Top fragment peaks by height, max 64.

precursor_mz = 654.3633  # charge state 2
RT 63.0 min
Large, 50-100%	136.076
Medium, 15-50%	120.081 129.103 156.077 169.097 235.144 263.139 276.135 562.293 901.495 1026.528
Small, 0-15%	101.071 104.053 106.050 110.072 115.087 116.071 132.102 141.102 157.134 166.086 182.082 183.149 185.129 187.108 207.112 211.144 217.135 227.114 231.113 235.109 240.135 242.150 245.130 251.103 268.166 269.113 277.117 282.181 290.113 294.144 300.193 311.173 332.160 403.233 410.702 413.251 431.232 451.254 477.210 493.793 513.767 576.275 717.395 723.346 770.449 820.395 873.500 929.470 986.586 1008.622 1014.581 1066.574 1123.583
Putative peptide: (ac)-AKSTRLAMIQF
How sure: almost certain
Other contenders: none
Calculated mass: 1306.7067 Da; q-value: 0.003; Protein match: omega-amidase (HERILL_LOCUS7309, A0A7R8UPA0); Protein's organism: Hermetia illucens; Neutral mass: 1306.712 Da; Order taken from the database: A1-K2, S3-A7
Assignments: 101.07: imm. Q | 104.05: imm. M | 120.08: imm. F | 166.09: y1 | 242.15: b2 | 276.14: y2-H2O | 277.12: y2-NH3 | 294.14: y2 | 311.17: b3-H2O | 431.23: y7-NH3^2 | 451.25: b8^2 | 770.45: b7 | 873.50: a8 | 901.50: b8 | 986.59: a9 | 1014.58: b9 | 1066.57: y9

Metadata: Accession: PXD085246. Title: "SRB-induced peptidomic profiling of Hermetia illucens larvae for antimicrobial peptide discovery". Taxon: Hermetia illucens. Recorded for this sample: material: whole larvae; time: fifth-instar larvae, 24 h after challenge; treatment: untreated control; extract: 8 M urea lysate, ultrafiltration filtrate (peptides). The spectra come from peptides that were not subjected to protease digestion. Instrument and fragmentation method: Q Exactive HF-X, HCD.